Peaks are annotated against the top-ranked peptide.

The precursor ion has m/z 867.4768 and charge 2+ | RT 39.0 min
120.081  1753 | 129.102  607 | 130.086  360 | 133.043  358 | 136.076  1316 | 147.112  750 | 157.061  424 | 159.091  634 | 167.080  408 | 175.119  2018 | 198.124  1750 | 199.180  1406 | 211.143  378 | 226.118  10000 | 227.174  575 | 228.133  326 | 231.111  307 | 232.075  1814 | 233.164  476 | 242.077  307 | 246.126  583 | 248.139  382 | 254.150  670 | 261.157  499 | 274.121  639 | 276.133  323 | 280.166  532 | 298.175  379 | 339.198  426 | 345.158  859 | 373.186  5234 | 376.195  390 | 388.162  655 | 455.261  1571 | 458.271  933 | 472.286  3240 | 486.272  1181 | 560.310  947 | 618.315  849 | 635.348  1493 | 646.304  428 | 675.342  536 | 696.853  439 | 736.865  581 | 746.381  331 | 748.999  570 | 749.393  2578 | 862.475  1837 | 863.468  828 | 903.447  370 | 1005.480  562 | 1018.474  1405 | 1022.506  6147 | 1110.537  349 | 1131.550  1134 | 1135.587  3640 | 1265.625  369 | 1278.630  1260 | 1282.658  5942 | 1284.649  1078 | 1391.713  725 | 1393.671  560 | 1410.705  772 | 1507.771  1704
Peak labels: 120.081 is F immonium, 133.043 is C(cam) immonium, 136.076 is Y immonium, 175.119 is y1, 198.124 is internal PQ-CO, 199.180 is a2, 211.143 is internal LP, 226.118 is internal PQ, 227.174 is b2, 228.133 is internal LN, 233.164 is internal FI-CO, 246.126 is internal IC[+57.0215]-CO, 248.139 is internal QF-CO, 261.157 is internal FI, 274.121 is internal IC[+57.0215], 276.133 is internal QF, 280.166 is internal PSL-H2O, 298.175 is internal PSL, 373.186 is internal PQF, 388.162 is internal C[+57.0215]LN, 455.261 is y4-NH3, 472.286 is y4, 486.272 is internal LPQF, 618.315 is y5-NH3, 635.348 is y5, 646.304 is internal PQFIC[+57.0215], 696.853 is y11-H2O^2, 749.393 is y6, 862.475 is y7, 1005.480 is y8-NH3, 1022.506 is y8, 1135.587 is y9, 1265.625 is y10-NH3, 1282.658 is y10, 1410.705 is y11, 1507.771 is y12
Likeliest peptide: ILPQFIC[+57.0215]LNYPSLR - 0.99
PTMs: carbamidomethylation on C7; Mass error: +3.2 ppm; Intensity explained: 76%; Bond coverage: 10 of 13; Source protein: HECT-type E3 ubiquitin transferase (PF3D7_0826100, Q8IB94); Precursor neutral mass: 1732.939 Da; Order taken from the database: P11-L13

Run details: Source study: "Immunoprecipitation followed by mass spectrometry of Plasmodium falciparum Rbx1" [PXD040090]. The biological source of the sample is Plasmodium falciparum 3D7. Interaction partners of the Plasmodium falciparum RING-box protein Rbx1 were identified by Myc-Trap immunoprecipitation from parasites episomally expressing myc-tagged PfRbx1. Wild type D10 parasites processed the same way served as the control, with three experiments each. Recorded for this sample: genotype: episomal PfRbx1-myc expression; treatment: Myc-Trap immunoprecipitation; extract: anti-Myc immunoprecipitate eluate. Digestion protease: trypsin. Spectra were acquired by HCD fragmentation; the instrument was Q Exactive HF.